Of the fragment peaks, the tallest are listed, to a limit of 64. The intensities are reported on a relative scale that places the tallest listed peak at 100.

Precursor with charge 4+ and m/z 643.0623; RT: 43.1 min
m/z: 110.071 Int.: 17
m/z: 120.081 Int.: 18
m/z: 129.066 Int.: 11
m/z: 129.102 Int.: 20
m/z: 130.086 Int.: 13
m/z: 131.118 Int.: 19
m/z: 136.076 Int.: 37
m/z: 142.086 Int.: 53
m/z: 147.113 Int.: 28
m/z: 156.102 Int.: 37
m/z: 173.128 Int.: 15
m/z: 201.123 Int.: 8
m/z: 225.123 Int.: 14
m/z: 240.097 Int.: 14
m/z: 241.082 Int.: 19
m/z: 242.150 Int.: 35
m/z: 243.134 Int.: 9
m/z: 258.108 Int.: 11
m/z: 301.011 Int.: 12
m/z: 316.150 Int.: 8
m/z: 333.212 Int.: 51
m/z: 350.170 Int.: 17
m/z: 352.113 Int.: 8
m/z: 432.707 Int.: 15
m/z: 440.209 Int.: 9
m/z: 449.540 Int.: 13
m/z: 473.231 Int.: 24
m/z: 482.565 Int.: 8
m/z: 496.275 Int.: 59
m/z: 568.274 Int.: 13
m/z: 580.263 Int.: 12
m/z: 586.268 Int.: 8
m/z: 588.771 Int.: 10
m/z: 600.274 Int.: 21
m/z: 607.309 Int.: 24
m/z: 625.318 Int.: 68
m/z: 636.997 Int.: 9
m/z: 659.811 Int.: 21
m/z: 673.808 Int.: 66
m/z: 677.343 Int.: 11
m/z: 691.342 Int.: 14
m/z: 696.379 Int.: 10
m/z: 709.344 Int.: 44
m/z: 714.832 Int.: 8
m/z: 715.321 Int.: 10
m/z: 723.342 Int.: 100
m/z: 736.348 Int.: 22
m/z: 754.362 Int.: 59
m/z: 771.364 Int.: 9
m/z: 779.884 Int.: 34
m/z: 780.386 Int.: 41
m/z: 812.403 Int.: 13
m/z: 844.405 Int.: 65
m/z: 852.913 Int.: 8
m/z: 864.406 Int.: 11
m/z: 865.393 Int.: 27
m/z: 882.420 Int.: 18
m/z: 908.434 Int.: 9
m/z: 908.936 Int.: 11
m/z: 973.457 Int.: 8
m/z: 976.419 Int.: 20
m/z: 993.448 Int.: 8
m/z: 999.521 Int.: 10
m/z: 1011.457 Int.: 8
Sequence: LQQFFNHHM(ox)FVLEQEEYK(cm)K
P(correct): 75%
Precursor neutral mass: 2568.220 Da
Labelled peaks:
110.071	immonium H
120.081	immonium F
129.102	y1-H2O
130.086	y1-NH3
136.076	immonium Y
147.113	y1
225.123	b2-NH3
240.097	internal EQ-H2O
242.150	b2
243.134	internal LE
258.108	internal EQ
333.212	y2
350.170	internal YK(cm)
432.707	y6-H2O++
449.540	b10+++
482.565	b11+++
496.275	y3
600.274	b9++
607.309	y4-H2O
625.318	y4
673.808	b10++
714.832	b11-NH3++
723.342	b11++
736.348	y5-H2O
754.362	y5
771.364	b12-NH3++
779.884	b12++
780.386	b12++ iso1
844.405	b13++
864.406	y6-H2O
865.393	y6-NH3
882.420	y6
908.434	b14++
908.936	b14++ iso1
993.448	y7-H2O
1011.457	y7

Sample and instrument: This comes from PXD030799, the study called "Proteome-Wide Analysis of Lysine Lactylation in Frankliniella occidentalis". In terms of species, the sample is from Frankliniella sp. BIOUG14947-G11. Sample conditions: material: whole insect; extract: anti-lactyllysine immunoaffinity enrichment. The digesting enzyme was trypsin. The spectra come from Q Exactive HF, and fragmentation was by HCD.